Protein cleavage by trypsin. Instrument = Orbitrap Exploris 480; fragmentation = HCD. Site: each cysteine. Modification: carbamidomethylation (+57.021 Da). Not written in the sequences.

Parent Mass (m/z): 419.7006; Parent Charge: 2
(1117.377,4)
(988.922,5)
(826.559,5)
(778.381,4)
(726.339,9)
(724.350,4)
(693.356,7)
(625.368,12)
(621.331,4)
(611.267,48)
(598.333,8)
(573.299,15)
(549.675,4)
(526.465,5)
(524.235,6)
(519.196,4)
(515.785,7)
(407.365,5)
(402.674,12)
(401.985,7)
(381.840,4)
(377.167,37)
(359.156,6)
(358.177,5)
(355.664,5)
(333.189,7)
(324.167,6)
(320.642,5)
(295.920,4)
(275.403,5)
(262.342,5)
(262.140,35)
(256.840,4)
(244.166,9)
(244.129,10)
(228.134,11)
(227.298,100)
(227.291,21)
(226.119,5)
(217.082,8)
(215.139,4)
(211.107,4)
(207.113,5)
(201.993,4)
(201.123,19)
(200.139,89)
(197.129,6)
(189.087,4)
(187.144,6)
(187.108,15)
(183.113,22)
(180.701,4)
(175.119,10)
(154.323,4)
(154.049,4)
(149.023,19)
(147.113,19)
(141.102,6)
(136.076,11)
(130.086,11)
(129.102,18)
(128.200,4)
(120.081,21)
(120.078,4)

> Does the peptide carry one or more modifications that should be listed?
Yes, report deamidation on N5.

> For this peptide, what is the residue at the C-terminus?
It is lysine (K).

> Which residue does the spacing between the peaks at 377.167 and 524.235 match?
The gap is 147.068, which matches phenylalanine (F), residue mass 147.068.

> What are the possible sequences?
NISFN[+0.9840]DK (near certain, 99%)

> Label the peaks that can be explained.
120.081 -> imm(F); 129.102 -> y1-H2O; 130.086 -> y1-NH3; 147.113 -> y1; 200.139 -> a2; 211.107 -> b2-NH3; 228.134 -> b2; 244.129 -> y2-H2O; 262.140 -> y2; 359.156 -> y3-H2O; 377.167 -> y3; 524.235 -> y4; 611.267 -> y5; 724.350 -> y6

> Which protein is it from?
Moesin (MSN, P26038), residues 247 to 253 (not unique: other genes encoding it, 2).

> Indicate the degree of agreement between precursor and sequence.
Referenced to the computed m/z of 419.7007, the error is -0.2 ppm.

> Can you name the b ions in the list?
b2.

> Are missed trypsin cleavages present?
None.